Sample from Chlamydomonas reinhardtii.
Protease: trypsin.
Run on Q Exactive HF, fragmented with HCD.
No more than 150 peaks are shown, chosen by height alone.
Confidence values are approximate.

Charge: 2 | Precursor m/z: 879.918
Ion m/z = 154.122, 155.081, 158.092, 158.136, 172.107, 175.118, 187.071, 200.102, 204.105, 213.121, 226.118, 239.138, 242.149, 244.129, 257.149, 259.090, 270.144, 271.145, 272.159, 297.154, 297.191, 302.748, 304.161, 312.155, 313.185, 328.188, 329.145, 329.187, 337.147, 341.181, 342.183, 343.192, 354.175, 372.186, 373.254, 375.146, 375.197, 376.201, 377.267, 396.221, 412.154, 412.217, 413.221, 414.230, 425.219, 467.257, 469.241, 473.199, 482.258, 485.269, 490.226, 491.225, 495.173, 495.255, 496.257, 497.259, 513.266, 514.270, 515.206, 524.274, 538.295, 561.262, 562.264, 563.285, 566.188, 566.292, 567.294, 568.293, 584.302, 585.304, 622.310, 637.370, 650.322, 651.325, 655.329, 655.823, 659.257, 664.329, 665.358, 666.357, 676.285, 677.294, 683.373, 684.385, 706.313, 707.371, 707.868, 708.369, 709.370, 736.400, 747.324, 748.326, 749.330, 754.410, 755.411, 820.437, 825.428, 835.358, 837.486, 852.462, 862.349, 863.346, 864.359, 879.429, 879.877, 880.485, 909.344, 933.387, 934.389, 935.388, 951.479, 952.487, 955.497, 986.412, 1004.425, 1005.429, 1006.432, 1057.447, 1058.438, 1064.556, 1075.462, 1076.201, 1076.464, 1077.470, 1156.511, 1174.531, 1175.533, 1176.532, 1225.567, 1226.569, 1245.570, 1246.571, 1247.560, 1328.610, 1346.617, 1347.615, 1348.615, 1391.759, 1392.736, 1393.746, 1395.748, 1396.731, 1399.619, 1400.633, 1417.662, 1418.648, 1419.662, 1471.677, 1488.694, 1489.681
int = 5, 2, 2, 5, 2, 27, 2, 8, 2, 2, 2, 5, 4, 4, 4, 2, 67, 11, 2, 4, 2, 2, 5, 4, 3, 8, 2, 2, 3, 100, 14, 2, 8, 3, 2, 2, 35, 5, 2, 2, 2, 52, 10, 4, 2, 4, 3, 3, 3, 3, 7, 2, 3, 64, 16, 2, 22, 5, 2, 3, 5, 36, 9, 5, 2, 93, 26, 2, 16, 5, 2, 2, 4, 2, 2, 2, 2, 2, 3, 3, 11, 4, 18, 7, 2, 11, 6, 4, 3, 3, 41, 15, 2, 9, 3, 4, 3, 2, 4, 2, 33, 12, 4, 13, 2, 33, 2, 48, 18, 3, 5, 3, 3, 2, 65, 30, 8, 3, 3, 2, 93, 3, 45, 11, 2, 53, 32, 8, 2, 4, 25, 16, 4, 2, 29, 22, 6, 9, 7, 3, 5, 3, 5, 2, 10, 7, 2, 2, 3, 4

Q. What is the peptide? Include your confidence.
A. AAQAATAVAAADADADAER - 0.99

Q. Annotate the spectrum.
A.
  1075.46 y_11
  1004.43 y_10
  1174.53 y_12
  933.39 y_9
  1076.46 y_11 13C
  747.32 y_7
  561.26 y_5
  375.20 y_3
  862.35 y_8
  1175.53 y_12 13C
  1005.43 y_10 13C
  1346.62 y_14
  175.12 y_1
  1245.57 y_13
  1347.62 y_14 13C
  934.39 y_9 13C
  1246.57 y_13 13C
  748.33 y_7 13C
  863.35 y_8 13C
  1077.47 y_11 13C2
  676.29 y_6
  1417.66 y_15
  562.26 y_5 13C
  1006.43 y_10 13C2
  1176.53 y_12 13C2
  200.10 internal-AQ
  490.23 y_4
  1348.62 y_14 13C2
  376.20 y_3 13C
  304.16 y_2
  677.29 y_6 13C
  242.15 internal-AVA
  244.13 internal-AAT
  1488.69 y_16
  372.19 internal-QAAT
  935.39 y_9 13C2
  313.19 internal-AVAA
  1057.45 y_11-H2O
  473.20 y_4-NH3
  172.11 internal-AQ-CO
  226.12 internal-AAT-H2O
  749.33 y_7 13C2
  1156.51 y_12-H2O
  986.41 y_10-H2O
  329.15 internal-AAAD
  1328.61 y_14-H2O
  158.09 y_1-NH3
  187.07 internal-AD
  491.23 y_4 13C
  659.26 y_6-NH3
  272.16 internal-TAV

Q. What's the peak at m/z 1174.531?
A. Assignment for m/z 1174.531: y_12, i.e. the last 12 residues (VAAADADADAER), charge 1+.

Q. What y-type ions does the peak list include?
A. y1, y2, y3, y4, y5, y6, y7, y8, y9, y10, y11, y12, y13, y14, y15 and y16.

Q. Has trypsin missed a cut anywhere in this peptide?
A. Missed sites: 0.

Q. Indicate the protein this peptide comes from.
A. Uncharacterized protein (CHLRE_05g234641v5, A0A2K3DSL8), residues 153 to 171.